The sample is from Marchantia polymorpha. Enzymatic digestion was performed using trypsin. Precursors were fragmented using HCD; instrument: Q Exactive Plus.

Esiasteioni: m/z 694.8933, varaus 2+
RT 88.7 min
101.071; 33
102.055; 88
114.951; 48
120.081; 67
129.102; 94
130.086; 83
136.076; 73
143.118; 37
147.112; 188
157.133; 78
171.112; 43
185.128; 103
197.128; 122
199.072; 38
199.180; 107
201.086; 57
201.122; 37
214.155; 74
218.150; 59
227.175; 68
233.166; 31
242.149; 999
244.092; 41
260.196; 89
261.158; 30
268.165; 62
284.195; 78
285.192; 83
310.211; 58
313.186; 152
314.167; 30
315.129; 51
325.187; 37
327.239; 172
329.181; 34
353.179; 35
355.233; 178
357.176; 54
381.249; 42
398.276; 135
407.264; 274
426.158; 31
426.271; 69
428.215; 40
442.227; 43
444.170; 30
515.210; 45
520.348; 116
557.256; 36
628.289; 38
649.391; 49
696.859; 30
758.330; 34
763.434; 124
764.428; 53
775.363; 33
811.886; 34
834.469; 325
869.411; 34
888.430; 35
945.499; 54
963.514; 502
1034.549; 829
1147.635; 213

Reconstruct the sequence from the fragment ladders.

A precursor at m/z 694.8933 with charge 2+ means a neutral mass of 1387.772 Da.

y fragments, read from the C-terminus, starting with one water and one proton (19.018):
y1 147.112: +128.094 = K
y2 260.196: +113.084 = L/I
y3 407.264: +147.068 = F
y4 520.348: +113.084 = L/I
y5 649.391: +129.043 = E
y6 763.434: +114.043 = N
y7 834.469: +71.035 = A
y8 963.514: +129.045 = E
y9 1034.549: +71.035 = A
y10 1147.635: +113.086 = L/I
From the last y ion up to MH+: 241.14 = possibly L/I + Q

b series from the N-terminal end, starting value H+ (1.007):
b? 242.149: +241.142 = possibly L/I + Q
b? 355.233: +113.084 = L/I
b? 426.271: +71.038 = A

The steps fix [241.142 Da]LAEANELFLK, where a mass stands for residues that they leave open. L = Leu or Ile.

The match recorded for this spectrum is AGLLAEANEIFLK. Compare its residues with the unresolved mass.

241.142: AGL, 241.143 by calculation
Whole peptide: calculated 1387.771 Da, measured 1387.772.

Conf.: 0.99
Peaks accounted for: 101.071 -> a2; 102.055 -> imm. E; 120.081 -> imm. F; 129.102 -> y1-H2O; 130.086 -> y1-NH3; 143.118 -> internal-GL-CO; 147.112 -> y1; 157.133 -> internal-LA-CO; 171.112 -> internal-GL; 185.128 -> internal-LA; 199.180 -> internal-LL-CO; 201.086 -> internal-AE; 214.155 -> a3; 227.175 -> internal-LL; 233.166 -> internal-IF-CO; 242.149 -> b3; 244.092 -> internal-NE; 260.196 -> y2; 261.158 -> internal-IF; 284.195 -> internal-GLL; 315.129 -> internal-EAN; 327.239 -> a4; 355.233 -> b4; 357.176 -> internal-NEI; 398.276 -> a5; 407.264 -> y3; 426.271 -> b5; 428.215 -> internal-ANEI; 444.170 -> internal-EANE; 520.348 -> y4; 649.391 -> y5; 763.434 -> y6; 834.469 -> y7; 945.499 -> y8-H2O; 963.514 -> y8; 1034.549 -> y9; 1147.635 -> y10